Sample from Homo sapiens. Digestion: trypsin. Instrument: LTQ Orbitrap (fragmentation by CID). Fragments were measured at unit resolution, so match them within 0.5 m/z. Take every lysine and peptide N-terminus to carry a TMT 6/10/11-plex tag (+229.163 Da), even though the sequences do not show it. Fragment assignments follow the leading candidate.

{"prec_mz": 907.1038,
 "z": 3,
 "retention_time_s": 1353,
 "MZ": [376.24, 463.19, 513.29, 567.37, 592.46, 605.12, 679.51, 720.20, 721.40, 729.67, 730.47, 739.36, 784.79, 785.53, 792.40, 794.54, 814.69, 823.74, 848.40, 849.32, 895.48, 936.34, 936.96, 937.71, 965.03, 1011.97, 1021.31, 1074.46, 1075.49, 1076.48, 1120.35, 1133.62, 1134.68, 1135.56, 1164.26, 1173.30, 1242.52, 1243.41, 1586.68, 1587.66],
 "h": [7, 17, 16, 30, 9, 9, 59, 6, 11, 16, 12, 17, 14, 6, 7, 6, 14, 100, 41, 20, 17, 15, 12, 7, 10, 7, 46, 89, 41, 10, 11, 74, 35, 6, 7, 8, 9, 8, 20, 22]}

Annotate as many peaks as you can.
376.24 is y1 +K, 463.19 is y2 +S, 592.46 is y3 +E, 792.40 is y5 +IS, 1133.62 is y8 +PED, 567.37 is y8++, 739.36 is y11++ +DTQ, 823.74 is y13++ +PA, 936.34 is y15++ +PE, 720.20 is b4, 848.40 is b5 +Q, 1074.46 is b7 +PE, 1242.52 is b9 +PA, 729.67 is b11++ +DT, 1586.68 is b12 +Q, 1021.31 is b16++, 784.79 is b12-H2O++, 1011.97 is b16-H2O++, 679.51 is b10++ or y4, 849.32 is b5 13C, 1075.49 is b7 13C, 1134.68 is y8 13C, 1243.41 is b9 13C, 1587.66 is b12 13C

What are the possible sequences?
* M(ox)EVDQPEPADTQPEDISESK (99%)

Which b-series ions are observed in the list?
b4, b5, b7, b9, b11, b12 and b16.

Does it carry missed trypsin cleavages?
No site was missed.

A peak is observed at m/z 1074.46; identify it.
The peak at m/z 1074.46 comes from b7, that is, the first 7 residues (MEVDQPE), charge 1+.